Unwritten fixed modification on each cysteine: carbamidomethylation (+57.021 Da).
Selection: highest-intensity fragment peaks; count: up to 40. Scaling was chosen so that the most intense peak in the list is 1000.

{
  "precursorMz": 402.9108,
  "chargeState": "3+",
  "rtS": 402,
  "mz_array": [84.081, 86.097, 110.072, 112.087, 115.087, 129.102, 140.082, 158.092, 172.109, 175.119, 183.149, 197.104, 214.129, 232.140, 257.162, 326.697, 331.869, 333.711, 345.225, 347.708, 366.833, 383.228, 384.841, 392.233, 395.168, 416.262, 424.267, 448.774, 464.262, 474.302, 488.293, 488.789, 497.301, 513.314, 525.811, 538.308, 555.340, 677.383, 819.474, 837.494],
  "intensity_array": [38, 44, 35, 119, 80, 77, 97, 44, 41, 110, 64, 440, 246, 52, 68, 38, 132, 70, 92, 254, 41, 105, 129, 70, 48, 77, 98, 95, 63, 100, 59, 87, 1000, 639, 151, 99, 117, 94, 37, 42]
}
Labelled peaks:
y1+: 175.12
y2+: 232.14
y3+: 345.23
y4+: 416.26
y5+: 513.31
y5++: 257.16
y7++: 392.23
y8++: 448.77
y9++: 497.30
y9+++: 331.87
b2+: 214.13
b4+: 424.27
b5+: 538.31
b6++: 347.71
b9++: 488.29
y1-NH3+: 158.09
y6-NH3++: 326.70
y9-NH3++: 488.79
b2-NH3+: 197.10
b6-NH3+: 677.38
L/I immonium: 86.10
R-NH3 immonium: 112.09
Peptide call: GRPLNRPALGR
Reliability: confident
Other possibilities: -
Molecular formula: C51H91N21O13
Error: +0.0 ppm
Intensity explained: 75%
Bonds covered: 9 of 10
Protein match: Dephospho-CoA kinase (SMACR_06457, A0A8S8ZNR2)
Position in protein: 79-89

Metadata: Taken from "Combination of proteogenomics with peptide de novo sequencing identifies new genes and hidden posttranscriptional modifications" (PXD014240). Organism(s): Sordaria macrospora. Sample conditions: strain: R19027 (wild type); genotype: wild type; genome: PRJNA391581; material: mycelium; time: 7 days; medium: BMM liquid medium; method: trypsin digestion, pH 8. Proteolysis: trypsin.